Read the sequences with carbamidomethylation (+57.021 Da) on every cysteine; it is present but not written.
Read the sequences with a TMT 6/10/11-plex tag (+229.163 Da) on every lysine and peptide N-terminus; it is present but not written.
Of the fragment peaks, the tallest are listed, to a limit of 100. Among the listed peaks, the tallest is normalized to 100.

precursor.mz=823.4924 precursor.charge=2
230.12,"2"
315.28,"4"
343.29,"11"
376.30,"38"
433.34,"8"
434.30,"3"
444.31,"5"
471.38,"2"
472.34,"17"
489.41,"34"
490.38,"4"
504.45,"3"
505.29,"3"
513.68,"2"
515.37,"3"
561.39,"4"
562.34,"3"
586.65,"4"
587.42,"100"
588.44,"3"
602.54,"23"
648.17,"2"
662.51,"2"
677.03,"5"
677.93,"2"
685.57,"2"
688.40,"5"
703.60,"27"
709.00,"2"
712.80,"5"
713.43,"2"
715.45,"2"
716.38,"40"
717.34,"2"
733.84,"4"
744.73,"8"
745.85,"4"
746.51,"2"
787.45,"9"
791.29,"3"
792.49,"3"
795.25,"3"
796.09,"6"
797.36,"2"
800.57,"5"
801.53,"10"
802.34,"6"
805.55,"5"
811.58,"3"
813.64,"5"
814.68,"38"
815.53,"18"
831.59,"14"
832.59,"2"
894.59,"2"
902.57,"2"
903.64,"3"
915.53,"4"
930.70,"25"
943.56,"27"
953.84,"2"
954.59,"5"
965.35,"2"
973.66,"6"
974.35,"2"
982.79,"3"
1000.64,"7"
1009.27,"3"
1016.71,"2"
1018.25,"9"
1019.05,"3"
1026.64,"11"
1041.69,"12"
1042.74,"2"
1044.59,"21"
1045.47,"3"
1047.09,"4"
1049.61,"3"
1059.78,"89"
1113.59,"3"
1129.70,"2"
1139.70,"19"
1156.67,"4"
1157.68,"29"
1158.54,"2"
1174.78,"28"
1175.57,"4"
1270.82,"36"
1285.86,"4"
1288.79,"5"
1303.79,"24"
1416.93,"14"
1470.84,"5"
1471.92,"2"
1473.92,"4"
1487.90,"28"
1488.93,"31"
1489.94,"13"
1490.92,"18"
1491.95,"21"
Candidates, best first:
1) LEDEVQTLLK (confidence 0.99)
Modified residues: only the fixed ones
Molecular formula: C68[13C]8H130N14[15N]2O23
Calculated monoisotopic mass: 1644.9704 Da
Error: -0.1 ppm
Share of listed intensity explained: 67%
Residues whose order the peaks leave open: none
Fragment assignments:
ion	m/z
a1	315.28
b1	343.29
y1	376.30
a2	444.31
y2-H2O	471.38
b2	472.34
y2	489.41
y2 isotope	490.38
b3	587.42
b3 isotope	588.44
y3	602.54
y4-H2O	685.57
a4	688.40
y4	703.60
b4	716.38
b4 isotope	717.34
a5	787.45
y5-H2O	813.64
precursor-H2O++	814.68
y5	831.59
y5 isotope	832.59
a6	915.53
y6	930.70
b6	943.56
b7-H2O	1026.64
y7-H2O	1041.69
b7	1044.59
b7 isotope	1045.47
y7	1059.78
a8	1129.70
b8-H2O	1139.70
y8-H2O	1156.67
b8	1157.68
b8 isotope	1158.54
y8	1174.78
b9	1270.82
y9-H2O	1285.86
y9	1303.79

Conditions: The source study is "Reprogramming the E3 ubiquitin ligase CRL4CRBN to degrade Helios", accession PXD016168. Derived from Homo sapiens. Conditions of this sample: run type: fraction series; strain: Jurkat; material: cells; health: T-cell acute lymphoblastic leukemia cell line; time: 4 hours; tmt channels: vehicle (DMSO) x3, ALV1 1 µM, ALV2 1 µM; fraction: 14. Proteins were digested with trypsin. Measured on Orbitrap Fusion Lumos (CID). Fragment masses are of low resolution, good to about 0.5 m/z.